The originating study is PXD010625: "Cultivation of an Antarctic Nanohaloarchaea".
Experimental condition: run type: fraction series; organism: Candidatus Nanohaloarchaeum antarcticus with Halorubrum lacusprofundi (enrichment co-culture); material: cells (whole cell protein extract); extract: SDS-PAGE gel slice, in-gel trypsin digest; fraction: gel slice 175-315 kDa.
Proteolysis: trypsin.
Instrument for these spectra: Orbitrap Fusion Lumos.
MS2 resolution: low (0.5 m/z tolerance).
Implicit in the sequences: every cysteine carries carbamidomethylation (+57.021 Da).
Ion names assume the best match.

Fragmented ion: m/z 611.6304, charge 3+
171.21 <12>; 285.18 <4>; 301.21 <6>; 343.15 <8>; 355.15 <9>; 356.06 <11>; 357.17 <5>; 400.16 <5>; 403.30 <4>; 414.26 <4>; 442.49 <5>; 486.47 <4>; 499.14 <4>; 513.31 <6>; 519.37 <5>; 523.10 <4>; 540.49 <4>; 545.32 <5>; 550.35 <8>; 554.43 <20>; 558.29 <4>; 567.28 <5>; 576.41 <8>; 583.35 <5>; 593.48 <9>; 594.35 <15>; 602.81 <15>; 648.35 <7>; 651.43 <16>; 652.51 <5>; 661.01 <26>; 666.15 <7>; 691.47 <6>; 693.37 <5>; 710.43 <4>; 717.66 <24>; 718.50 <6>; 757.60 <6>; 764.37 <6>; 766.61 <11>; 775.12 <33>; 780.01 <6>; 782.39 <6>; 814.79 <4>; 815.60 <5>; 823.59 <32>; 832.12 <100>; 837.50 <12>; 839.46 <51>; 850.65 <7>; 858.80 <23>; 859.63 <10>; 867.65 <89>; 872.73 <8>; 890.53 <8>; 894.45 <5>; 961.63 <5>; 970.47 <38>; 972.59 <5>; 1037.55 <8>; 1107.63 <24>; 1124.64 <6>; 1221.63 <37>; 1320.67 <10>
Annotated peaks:
- y3 +VER, 403.30
- y4 +F, 550.35
- y5 +T, 651.43
- y6 +M, 782.39
- y7 +G, 839.46
- y8 +M, 970.47
- y9 +H, 1107.63
- y9++, 554.43
- y10 +N, 1221.63
- y11 +V, 1320.67
- y11++, 661.01
- y12++ +L, 717.66
- y13++ +D, 775.12
- y14++ +N, 832.12
- y15++ +A, 867.65
- b2 +VA, 171.21
- b3 +N, 285.18
- b4 +D, 400.16
- b5 +L, 513.31
- y6-H2O, 764.37
- y9-H2O++, 545.32
- b6-H2O, 594.35
- y15-H2O++ or y15-NH3++, 858.80
- y5 iso1, 652.51
Candidate: VANDLVNHMGMTFVER
Est. probability: 99%
Formula: C78H125N23O24S2 | Precursor error: -0.8 ppm | Explained intensity: 66% | Bonds covered: 13 of 15 | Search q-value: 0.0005 | Stretches of unproven order: V14-R16